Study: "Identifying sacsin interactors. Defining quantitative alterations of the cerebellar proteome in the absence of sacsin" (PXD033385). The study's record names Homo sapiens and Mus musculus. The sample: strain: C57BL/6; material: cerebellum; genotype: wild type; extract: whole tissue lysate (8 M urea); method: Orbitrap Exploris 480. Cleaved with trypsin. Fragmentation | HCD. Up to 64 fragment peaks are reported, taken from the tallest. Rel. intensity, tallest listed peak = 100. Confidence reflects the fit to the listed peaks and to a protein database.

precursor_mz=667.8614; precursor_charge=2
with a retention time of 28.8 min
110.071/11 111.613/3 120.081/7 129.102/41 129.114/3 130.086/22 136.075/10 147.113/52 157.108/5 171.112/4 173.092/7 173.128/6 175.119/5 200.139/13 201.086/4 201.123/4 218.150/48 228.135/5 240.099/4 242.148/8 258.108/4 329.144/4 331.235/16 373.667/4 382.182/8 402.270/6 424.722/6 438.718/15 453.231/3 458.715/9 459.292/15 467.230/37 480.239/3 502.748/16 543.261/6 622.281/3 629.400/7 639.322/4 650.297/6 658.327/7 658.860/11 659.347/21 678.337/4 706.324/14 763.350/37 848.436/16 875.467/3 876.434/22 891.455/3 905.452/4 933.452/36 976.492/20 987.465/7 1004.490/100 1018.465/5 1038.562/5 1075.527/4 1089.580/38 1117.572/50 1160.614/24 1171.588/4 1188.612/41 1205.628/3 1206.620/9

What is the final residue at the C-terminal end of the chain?
That is lysine (K).

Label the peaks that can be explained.
1004.490 is b10, 147.113 is y1, 1117.572 is b11, 218.150 is y2, 1188.612 is b12, 129.102 is y1-H2O, 1089.580 is a11, 763.350 is b7, 467.230 is b9^2, 933.452 is b9, 1160.614 is y12-H2O, 130.086 is y1-NH3, 876.434 is b8, 659.347 is p-NH3^2, 976.492 is a10, 502.748 is b10^2, 331.235 is y3, 848.436 is a8, 459.292 is y5, 438.718 is b8^2, 706.324 is b6, 200.139 is y2-H2O, 658.860 is p-H2O^2, 136.075 is imm(Y), 458.715 is b9-NH3^2, 242.148 is internal IGA, 382.182 is b7^2, 629.400 is y7, 987.465 is b10-NH3, 402.270 is y4, 543.261 is b5, 228.135 is internal GIG, 171.112 is internal GI, 1171.588 is b12-NH3, 201.123 is y2-NH3, 373.667 is b7-NH3^2, 129.114 is a1

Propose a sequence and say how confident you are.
{"RNSNAYGIGALAK": "99%"}

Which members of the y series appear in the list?
y1, y2, y3, y4, y5 and y7.

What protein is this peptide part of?
Protein FAM131B (FAM131B, Q86XD5, Homo sapiens), residues 45 to 57; the same sequence is also encoded elsewhere (other genes: 1).

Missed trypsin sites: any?
The peptide has 1, after R1.

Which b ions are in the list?
b5, b6, b7, b8, b9, b10, b11 and b12.